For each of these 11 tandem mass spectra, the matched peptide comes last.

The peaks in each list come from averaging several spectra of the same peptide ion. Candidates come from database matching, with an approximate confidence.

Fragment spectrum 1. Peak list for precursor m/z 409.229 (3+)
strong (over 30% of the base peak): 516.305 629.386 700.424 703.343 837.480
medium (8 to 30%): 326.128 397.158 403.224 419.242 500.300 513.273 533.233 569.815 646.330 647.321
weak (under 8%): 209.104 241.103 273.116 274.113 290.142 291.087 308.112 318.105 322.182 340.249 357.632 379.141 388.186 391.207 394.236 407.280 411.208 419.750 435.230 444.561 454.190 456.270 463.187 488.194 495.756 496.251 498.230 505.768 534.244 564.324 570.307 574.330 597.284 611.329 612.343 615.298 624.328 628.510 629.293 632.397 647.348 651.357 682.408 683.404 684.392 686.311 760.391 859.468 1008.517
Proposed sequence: SIGMHALLLDR
Confidence: confident, 99%
Modifications: none
Monoisotopic mass: 1224.6649 Da
Explained peaks:
internal HA 209.10
y2-NH3 273.12
y2 290.14
internal HAL 322.18
internal GMH 326.13
internal LLL 340.25
internal GMHA 397.16
y3 403.22
y7^2 419.24
y7^2 isotope 419.75
y9^2 513.27
y4 516.31
y10^2 569.82
y10^2 isotope 570.31
y5 629.39
y6-H2O 682.41
y6-NH3 683.40
y6 700.42
y7 837.48
y9-NH3 1008.52

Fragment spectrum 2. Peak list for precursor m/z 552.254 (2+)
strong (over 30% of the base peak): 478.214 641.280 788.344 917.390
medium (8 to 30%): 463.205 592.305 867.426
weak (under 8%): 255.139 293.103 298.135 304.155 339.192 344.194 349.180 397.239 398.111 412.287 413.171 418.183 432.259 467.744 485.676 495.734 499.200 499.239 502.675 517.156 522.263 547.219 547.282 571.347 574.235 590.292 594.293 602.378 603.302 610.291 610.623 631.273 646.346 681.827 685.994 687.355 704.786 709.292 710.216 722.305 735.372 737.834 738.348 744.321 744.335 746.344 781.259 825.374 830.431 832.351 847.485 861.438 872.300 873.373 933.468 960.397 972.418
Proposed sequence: SVEFYESSR
Confidence: confident, 99%
Modifications: none
Monoisotopic mass: 1102.4931 Da
Explained peaks:
b3-H2O 298.14
y3 349.18
b4 463.21
y4 478.21
y5 641.28
y6 788.34
y7 917.39

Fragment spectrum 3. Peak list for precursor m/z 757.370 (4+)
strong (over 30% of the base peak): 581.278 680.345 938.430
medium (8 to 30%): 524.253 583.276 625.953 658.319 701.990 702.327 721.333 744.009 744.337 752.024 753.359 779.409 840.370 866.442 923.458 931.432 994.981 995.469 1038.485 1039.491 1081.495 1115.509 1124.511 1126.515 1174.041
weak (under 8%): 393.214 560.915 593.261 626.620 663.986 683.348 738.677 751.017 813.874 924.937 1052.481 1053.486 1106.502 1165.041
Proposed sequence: SYGPFGHGVDSTHHSLPVLDGSVVGMFAR
Confidence: probable, 90%
Modifications: none
Monoisotopic mass: 3025.4505 Da
Explained peaks:
y3 393.21
y4 524.25
y5 581.28
b18^3 625.95
y6 680.35
b20^3 701.99
b20^3 isotope 702.33
y7 779.41
b16^2 840.37
y8 866.44
y9 923.46
b18^2 938.43
b19^2 994.98
b19^2 isotope 995.47
y10 1038.49
y10 isotope 1039.49
b20^2 1052.48
b22-H2O^2 1115.51
b22^2 1124.51
b23-H2O^2 1165.04
b23^2 1174.04

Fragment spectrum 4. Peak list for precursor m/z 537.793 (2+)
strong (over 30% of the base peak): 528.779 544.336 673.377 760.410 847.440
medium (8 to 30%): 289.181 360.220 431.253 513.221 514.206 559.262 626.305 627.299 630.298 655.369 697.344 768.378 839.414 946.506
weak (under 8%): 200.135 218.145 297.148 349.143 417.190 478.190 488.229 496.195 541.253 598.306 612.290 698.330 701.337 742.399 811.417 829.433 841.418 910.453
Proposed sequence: QVSSELAAAAK
Confidence: confident, 99%
Modifications: none
Monoisotopic mass: 1073.5717 Da
Explained peaks:
a2 200.14
y2 218.15
y3 289.18
b3-H2O 297.15
y4 360.22
internal SSEL 417.19
y5 431.25
b5-H2O 513.22
b5-NH3 514.21
precursor-H2O^2 528.78
y6 544.34
b6-H2O 626.31
b6-NH3 627.30
y7-H2O 655.37
y7 673.38
b7-H2O 697.34
b7-NH3 698.33
y8-H2O 742.40
y8 760.41
b8-H2O 768.38
y9-H2O 829.43
b9-H2O 839.41
y9 847.44
b10-H2O 910.45
y10 946.51

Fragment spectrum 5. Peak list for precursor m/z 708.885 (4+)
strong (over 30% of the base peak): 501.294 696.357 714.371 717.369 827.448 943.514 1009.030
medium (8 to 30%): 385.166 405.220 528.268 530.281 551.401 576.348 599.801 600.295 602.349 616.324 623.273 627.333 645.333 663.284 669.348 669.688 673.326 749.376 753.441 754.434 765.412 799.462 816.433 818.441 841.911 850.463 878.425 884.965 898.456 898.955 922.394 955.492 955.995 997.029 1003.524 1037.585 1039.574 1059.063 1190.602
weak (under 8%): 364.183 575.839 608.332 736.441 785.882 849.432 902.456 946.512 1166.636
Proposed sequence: RLEEVSLPLIILHGEADMVTDPAVSK
Confidence: probable, 90%
Modifications: none
Monoisotopic mass: 2831.5103 Da
Explained peaks:
internal TDPA 385.17
b7-H2O^2 405.22
y5 501.29
b4 528.27
b10^2 575.84
y6 616.32
y12-NH3^2 623.27
b5 627.33
y19^3 669.35
y19^3 isotope 669.69
b6-H2O 696.36
b6 714.37
y7 717.37
a7 799.46
y8 816.43
b7 827.45
y16^2 841.91
b15^2 850.46
y17^2 898.46
y17^2 isotope 898.96
b17^2 943.51
y19^2 1003.52
b18^2 1009.03
b9 1037.59

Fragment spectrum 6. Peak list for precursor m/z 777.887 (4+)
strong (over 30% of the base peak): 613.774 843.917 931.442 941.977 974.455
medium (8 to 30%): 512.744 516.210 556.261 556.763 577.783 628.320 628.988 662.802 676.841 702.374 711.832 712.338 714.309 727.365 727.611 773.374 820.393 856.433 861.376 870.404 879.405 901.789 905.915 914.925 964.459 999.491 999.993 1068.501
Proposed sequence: SDGFHGIFLHDPVSFTAVLHPEYFTFK
Confidence: probable, 90%
Modifications: none
Monoisotopic mass: 3107.5181 Da
Explained peaks:
b10^2 556.26
b10^2 isotope 556.76
b11^2 613.77
y16^3 628.32
b13^2 711.83
b13^2 isotope 712.34
b7 714.31
y25^4 727.37
y25^4 isotope 727.61
precursor-H2O^4 773.37
y14^2 843.92
b8 861.38
b16-H2O^2 870.40
b16^2 879.41
b17-H2O^2 905.92
b17^2 914.93
y7 931.44
y16^2 941.98
b18^2 964.46
b9 974.46
y17^2 999.49
y17^2 isotope 999.99
y8 1068.50

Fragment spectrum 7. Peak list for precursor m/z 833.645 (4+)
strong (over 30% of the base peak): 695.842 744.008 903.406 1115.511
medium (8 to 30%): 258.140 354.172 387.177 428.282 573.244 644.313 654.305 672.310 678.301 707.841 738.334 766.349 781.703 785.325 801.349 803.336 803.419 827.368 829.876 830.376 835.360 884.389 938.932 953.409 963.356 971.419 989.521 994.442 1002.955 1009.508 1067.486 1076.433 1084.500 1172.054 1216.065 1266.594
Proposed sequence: SVAEADVETSLPQQAFEDVHVHTYTAEETK
Confidence: probable, 90%
Modifications: none
Monoisotopic mass: 3330.5528 Da
Explained peaks:
b3 258.14
internal PQQ 354.17
b4 387.18
b6 573.24
a7 644.31
b7-H2O 654.31
b7 672.31
y12^2 707.84
y19^3 744.01
y20^3 781.70
b8 801.35
y14^2 829.88
y14^2 isotope 830.38
b9-H2O 884.39
y15^2 903.41
y16^2 938.93
b10-H2O 971.42
y17-NH3^2 994.44
y17^2 1002.96
b11-H2O 1084.50
y19^2 1115.51
y20^2 1172.05

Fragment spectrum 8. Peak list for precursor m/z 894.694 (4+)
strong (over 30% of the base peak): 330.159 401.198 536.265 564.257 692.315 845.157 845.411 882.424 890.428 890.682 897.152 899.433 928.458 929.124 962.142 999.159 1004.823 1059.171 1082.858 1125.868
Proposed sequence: SLEAYQTSSDFVRPHLVNAHQVVDPYFQEAK
Confidence: probable, 90%
Modifications: none
Monoisotopic mass: 3574.7481 Da
Explained peaks:
b3 330.16
b4 401.20
a5 536.27
b5 564.26
b6 692.32
y7 882.42
precursor-NH3^4 890.43
precursor-NH3^4 isotope 890.68
y23^3 899.43
y24^3 928.46
y25^3 962.14
y26^3 1004.82
y27^3 1059.17
y28^3 1082.86
y29^3 1125.87

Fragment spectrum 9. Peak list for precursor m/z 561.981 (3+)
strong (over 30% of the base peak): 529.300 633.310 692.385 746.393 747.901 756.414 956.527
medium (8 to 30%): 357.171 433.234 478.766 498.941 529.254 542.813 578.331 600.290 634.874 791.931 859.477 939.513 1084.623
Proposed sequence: TAQDIAKPIIAENTAK
Confidence: confident, 99%
Modifications: none
Monoisotopic mass: 1682.9203 Da
Explained peaks:
internal QDI 357.17
y4 433.23
y9^2 478.77
b5 529.25
y10^2 542.81
y11^2 578.33
b6 600.29
y6 633.31
y12^2 634.87
y13^2 692.39
y7 746.39
y14-NH3^2 747.90
y14^2 756.41
y15^2 791.93
y8 859.48
y9 956.53
y10 1084.62

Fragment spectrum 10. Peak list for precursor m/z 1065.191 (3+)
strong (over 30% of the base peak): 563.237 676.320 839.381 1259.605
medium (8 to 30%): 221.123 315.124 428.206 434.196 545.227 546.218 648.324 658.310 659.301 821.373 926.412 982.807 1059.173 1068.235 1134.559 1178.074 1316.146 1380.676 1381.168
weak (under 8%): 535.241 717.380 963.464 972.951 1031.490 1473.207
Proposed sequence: TFGQEIYSPLLLAFTEQDGGNWANSHVAK
Confidence: probable, 90%
Modifications: none
Monoisotopic mass: 3192.5516 Da
Explained peaks:
a2 221.12
internal GQE 315.12
internal GQEI 428.21
b4 434.20
a5 535.24
b5-H2O 545.23
b5-NH3 546.22
b5 563.24
a6 648.32
b6-H2O 658.31
b6 676.32
b7-H2O 821.37
b7 839.38
b8 926.41
y26^3 963.46
y18^2 972.95
y28^3 1031.49
precursor-H2O^3 1059.17
y21^2 1134.56
y22^2 1178.07
y23^2 1259.61
y24^2 1316.15
y25^2 1380.68
y25^2 isotope 1381.17
y27^2 1473.21

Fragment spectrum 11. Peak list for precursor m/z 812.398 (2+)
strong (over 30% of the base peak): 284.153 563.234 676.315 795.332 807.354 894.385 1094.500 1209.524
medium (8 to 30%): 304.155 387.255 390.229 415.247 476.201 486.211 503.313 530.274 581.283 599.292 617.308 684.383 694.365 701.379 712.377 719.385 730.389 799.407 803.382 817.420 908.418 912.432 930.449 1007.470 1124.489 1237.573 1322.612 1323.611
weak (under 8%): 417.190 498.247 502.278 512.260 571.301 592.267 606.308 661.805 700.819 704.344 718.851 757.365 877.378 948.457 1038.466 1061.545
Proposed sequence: TSIIDSLSMLSGDER
Confidence: confident, 99%
Modifications: none
Monoisotopic mass: 1622.7822 Da
Explained peaks:
b3-H2O 284.15
y2 304.16
a4 387.26
b4 415.25
y4 476.20
a5 502.28
b5-H2O 512.26
b5 530.27
y5 563.23
b6-H2O 599.29
b6 617.31
y12^2 661.81
y6 676.32
b7-H2O 712.38
b7 730.39
b8-H2O 799.41
precursor-H2O^2 803.38
y7 807.35
b8 817.42
y8 894.39
b9-H2O 930.45
b9 948.46
y9 1007.47
b10 1061.55
y10 1094.50
y11 1209.52
y12 1322.61
y12 isotope 1323.61

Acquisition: Organism(s): Zea mays. Ions fragmented via CID.